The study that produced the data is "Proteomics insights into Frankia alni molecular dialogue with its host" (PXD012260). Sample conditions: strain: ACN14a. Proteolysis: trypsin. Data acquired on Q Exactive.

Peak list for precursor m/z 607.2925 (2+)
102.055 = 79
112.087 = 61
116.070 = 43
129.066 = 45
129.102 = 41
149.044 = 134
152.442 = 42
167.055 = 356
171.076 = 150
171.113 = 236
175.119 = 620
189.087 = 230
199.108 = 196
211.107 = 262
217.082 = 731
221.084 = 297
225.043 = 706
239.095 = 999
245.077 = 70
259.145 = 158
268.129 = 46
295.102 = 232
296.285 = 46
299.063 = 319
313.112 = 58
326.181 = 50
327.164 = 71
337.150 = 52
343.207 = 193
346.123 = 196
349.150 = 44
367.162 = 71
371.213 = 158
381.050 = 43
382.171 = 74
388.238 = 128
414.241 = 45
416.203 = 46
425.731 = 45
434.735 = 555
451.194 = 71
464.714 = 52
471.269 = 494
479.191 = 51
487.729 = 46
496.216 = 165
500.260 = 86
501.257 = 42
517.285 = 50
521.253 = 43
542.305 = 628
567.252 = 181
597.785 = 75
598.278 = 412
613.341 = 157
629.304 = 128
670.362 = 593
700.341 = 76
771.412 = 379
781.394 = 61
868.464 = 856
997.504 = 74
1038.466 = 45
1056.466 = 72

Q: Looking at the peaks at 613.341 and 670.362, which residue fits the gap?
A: A difference of 57.021 is observed; it matches glycine (G), residue mass 57.021.

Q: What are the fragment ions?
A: 175.119 y(1) +R; 343.207 y(3) +PA; 414.241 y(4) +A; 471.269 y(5) +G; 542.305 y(6) +A; 613.341 y(7) +A; 670.362 y(8) +G; 771.412 y(9) +T; 868.464 y(10) +P; 434.735 y(10)(2+); 997.504 y(11) +E; 217.082 b(2) +TD; 346.123 b(3) +E; 326.181 y(3)-NH3; 425.731 y(10)-H2O(2+); 189.087 a(2); 129.066 GA internal; 171.113 PT-CO internal; 199.108 PT internal; 245.077 DE internal; 327.164 PTGA internal; 102.055 Imm-E; 112.087 Imm-R-NH3

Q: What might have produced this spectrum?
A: TDEPTGAAGAPAR (0.99)

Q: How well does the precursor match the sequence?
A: Referenced to the computed m/z of 607.2940, the error is -2.5 ppm.

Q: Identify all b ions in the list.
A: b2 and b3.

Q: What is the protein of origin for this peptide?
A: Coenzyme A biosynthesis bifunctional protein CoaBC (coaBC, Q0RF86), residues 8 to 20.